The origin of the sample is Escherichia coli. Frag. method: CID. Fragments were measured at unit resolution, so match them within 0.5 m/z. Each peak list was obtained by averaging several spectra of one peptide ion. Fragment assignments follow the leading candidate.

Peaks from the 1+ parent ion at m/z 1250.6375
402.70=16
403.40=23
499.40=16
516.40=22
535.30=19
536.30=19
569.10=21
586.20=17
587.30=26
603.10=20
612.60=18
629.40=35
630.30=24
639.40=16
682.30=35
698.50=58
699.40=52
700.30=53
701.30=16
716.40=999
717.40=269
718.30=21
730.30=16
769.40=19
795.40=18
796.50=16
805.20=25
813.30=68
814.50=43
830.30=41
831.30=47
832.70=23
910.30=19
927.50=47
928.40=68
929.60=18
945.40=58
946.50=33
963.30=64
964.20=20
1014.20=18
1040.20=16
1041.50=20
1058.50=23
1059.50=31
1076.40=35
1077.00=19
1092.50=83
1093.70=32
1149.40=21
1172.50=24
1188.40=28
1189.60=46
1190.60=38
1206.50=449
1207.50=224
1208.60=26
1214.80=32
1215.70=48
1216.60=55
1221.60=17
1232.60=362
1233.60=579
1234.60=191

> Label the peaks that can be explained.
716.40 y6, 1092.50 y9, 1232.60 p-H2O, 1233.60 p-NH3, 717.40 y6 isotope, 1093.70 y9 isotope

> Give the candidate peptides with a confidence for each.
- TGFNDSLLDIR | 0.99